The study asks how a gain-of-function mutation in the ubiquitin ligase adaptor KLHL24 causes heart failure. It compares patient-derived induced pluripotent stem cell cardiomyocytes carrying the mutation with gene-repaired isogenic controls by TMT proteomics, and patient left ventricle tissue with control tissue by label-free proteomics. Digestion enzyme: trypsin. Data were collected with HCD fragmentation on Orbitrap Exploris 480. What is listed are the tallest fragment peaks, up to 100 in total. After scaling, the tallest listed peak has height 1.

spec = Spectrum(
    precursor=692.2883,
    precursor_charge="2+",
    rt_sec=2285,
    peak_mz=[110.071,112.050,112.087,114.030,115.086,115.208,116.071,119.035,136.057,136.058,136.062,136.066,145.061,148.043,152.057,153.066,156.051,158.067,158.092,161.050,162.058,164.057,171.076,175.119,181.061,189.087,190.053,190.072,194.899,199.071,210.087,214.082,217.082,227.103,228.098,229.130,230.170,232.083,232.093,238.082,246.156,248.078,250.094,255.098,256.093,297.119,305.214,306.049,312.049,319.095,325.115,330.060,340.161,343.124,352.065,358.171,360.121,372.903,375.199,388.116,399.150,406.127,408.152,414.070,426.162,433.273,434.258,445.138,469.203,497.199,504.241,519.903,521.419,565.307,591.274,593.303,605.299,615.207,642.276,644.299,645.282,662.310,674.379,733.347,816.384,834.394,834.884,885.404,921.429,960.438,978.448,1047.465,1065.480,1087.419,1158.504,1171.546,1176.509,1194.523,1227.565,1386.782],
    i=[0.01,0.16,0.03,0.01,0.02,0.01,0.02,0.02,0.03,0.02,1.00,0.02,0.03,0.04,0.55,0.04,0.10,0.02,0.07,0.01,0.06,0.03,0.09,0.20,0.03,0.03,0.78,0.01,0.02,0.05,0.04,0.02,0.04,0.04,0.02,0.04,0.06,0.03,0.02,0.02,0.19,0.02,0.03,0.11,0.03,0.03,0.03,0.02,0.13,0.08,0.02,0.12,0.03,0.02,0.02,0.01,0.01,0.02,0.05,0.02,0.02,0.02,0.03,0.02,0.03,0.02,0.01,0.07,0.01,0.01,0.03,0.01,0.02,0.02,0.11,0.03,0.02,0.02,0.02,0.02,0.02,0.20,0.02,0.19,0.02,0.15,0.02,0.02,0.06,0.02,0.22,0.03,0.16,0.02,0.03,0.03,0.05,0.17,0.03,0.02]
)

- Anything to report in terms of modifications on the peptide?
  Yes, this peptide has acetylation on the N-terminus and oxidation on M1.

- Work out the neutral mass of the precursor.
  1382.562 Da [(m/z − 1.00728) × 2].

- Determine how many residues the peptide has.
  Peptide length = 13 residues.

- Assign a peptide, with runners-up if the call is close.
  [Acetyl]-M[Oxidation]ESGSTAASEEAR
How sure: confident, 99%

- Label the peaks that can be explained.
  {"b1": 190.053, "y10": 978.448, "y6": 662.310, "y1": 175.119, "y7": 733.347, "y2": 246.156, "y12": 1194.523, "y11": 1065.480, "y8": 834.394, "y5": 591.274, "b2-CH4SO": 255.098, "int(ST-H2O)": 171.076, "b2": 319.095, "b4-H2O": 445.138, "y1-NH3": 158.092, "y9": 921.429, "a1": 162.058, "y12-H2O": 1176.509, "y3": 375.199, "int(ES-H2O)": 199.071, "y2-NH3": 229.130, "int(ES)": 217.082, "int(ST)": 189.087, "int(SG)": 145.061, "y4": 504.241, "imm(R-NH3)": 112.087, "y11-H2O": 1047.465, "b3-H2O": 388.116, "y10-H2O": 960.438, "y8-H2O": 816.384, "int(SGS-H2O)": 214.082, "int(SGS)": 232.093, "b4-CH4SO": 399.150, "y6-NH3": 645.282, "y6-H2O": 644.299, "b3": 406.127, "y3-NH3": 358.171}

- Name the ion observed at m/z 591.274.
  The peak at m/z 591.274 is the ion y5, which here means the last 5 residues (SEEAR), charge 1+.

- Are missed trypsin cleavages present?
  No site was missed.